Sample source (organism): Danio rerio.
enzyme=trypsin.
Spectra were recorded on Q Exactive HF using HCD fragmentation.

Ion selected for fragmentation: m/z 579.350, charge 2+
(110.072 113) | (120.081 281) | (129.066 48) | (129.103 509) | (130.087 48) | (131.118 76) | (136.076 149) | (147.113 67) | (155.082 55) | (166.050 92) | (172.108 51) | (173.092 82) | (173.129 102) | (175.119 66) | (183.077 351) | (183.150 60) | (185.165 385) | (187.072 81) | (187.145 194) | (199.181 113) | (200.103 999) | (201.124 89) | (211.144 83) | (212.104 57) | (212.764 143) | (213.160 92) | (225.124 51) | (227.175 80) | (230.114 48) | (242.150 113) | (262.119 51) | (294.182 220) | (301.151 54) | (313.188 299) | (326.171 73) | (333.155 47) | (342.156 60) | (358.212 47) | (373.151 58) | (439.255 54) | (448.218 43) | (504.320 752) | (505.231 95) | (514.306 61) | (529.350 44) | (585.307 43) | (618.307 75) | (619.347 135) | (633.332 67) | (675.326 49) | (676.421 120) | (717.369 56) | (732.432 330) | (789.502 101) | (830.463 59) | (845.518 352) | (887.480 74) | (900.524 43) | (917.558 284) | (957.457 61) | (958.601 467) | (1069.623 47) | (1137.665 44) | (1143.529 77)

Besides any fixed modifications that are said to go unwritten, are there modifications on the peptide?
No modification to report.

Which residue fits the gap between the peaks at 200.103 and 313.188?
The gap equals 113.085 and corresponds to leucine or isoleucine (L/I), which has a residue mass of 113.084.

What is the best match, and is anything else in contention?
AQLILDPIFK - 99%

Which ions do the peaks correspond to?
{"200.103": "b2+", "504.320": "y4+", "129.103": "y1-H2O+", "958.601": "y8+", "845.518": "y7+", "183.077": "b2-NH3+", "732.432": "y6+", "313.188": "b3+", "120.081": "imm F", "294.182": "y2+", "619.347": "y5+", "242.150": "int. QL", "199.181": "int. LI-CO", "211.144": "int. PI", "227.175": "int. LI", "326.171": "int. LDP", "147.113": "y1+", "183.150": "int. PI-CO", "439.255": "int. ILDP", "172.108": "a2+", "130.087": "y1-NH3+", "358.212": "int. PIF", "1069.623": "y9-NH3+"}

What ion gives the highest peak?
mz=200.103; ion=b2+; description=the first 2 residues (AQ), charge 1+

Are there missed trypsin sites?
No missed sites.

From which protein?
Elongation factor 2b (eef2b, Q6P3J5), residues 290 to 299.